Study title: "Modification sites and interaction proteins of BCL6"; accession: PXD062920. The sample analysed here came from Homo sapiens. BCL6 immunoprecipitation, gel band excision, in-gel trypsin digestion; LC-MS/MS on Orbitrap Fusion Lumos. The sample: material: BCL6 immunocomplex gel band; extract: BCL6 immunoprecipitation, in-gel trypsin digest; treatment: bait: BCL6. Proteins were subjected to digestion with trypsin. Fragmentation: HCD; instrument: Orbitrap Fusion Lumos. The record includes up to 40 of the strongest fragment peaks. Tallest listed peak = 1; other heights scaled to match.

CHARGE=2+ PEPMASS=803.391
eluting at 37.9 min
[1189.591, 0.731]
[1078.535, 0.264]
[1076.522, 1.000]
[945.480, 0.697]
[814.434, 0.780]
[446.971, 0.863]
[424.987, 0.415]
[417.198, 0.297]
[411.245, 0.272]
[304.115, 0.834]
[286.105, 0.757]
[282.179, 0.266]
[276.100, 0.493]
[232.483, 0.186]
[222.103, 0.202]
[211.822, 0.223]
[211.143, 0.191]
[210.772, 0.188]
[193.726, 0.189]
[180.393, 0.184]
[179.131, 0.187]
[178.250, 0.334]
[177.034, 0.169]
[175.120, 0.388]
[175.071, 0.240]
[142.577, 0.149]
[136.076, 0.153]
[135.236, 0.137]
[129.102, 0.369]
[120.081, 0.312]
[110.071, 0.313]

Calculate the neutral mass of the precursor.
The neutral mass is 1604.767 Da, from (m/z − 1.00728) × 2.

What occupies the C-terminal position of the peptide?
The residue is arginine (R).

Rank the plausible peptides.
#1 SSEILMMFQQVHR 90%

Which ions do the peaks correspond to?
110.071 H immonium; 120.081 F immonium; 175.071 b2; 175.120 y1; 286.105 b3-H2O; 304.115 b3; 411.245 y3; 417.198 b4; 814.434 y6; 945.480 y7; 1076.522 y8; 1189.591 y9

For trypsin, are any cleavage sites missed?
No, none.